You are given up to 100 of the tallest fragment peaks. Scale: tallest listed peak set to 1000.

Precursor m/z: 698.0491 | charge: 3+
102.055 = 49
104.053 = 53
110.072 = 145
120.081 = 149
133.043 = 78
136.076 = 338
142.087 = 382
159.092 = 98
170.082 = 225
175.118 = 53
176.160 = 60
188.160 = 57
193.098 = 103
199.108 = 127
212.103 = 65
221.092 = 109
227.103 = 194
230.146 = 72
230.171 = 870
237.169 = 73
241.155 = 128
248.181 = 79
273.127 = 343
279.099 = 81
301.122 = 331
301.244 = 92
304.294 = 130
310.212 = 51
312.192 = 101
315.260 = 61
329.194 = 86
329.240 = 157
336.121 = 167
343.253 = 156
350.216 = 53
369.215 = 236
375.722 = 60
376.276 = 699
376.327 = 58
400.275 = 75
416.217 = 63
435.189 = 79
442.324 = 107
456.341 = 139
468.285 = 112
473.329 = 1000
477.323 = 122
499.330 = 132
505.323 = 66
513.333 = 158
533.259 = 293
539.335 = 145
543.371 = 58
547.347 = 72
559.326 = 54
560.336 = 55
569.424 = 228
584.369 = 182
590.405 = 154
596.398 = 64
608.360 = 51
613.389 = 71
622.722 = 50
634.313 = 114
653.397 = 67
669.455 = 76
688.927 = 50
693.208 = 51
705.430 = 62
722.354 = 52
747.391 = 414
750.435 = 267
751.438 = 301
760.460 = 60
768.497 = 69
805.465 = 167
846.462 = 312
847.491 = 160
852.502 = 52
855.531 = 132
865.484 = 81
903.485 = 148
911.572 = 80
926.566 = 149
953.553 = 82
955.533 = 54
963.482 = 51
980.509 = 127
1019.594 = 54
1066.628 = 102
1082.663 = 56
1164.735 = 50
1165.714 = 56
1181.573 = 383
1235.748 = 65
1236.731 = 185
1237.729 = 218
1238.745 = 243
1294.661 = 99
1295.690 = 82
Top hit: [TMT6plex]-GMDTLVGYDLVPEPK[TMT6plex] (prob. 90%)
Error: -3.5 ppm
Cleavages seen: 10 of 14
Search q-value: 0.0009
From protein: Cytochrome c oxidase subunit 5A, mitochondrial (LOC100361008, A0A8I6A0L0)
Observed mass: 2091.125 Da
Peak annotations: y2 = 473.329 | whole tag = 230.171 | y1 = 376.276 | b5 = 747.391 | b9 = 1181.573 | Imm-Y = 136.076 | b6 = 846.462 | b3 = 533.259 | y3-H2O = 584.369 | int GYD = 336.121 | b7 = 903.485 | b4 = 634.313 | b10 = 1294.661 | y6 = 911.572 | int VGYD = 435.189 | y2++ = 237.169 | y4++ = 350.216 | Imm-M = 104.053 | int LVP = 310.212 | Imm-E = 102.055

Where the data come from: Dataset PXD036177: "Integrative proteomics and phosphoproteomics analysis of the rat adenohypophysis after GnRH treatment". organism=Rattus norvegicus. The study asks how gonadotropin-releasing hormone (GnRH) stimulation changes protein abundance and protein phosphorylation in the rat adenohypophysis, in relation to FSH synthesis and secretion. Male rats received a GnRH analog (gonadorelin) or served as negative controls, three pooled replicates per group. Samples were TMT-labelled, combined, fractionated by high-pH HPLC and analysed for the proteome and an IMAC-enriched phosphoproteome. Experimental condition: material: adenohypophysis; multiplexed conditions: negative control and GnRH (gonadorelin) treated. The protease used was trypsin. The spectra come from Q Exactive HF, and fragmentation was by HCD.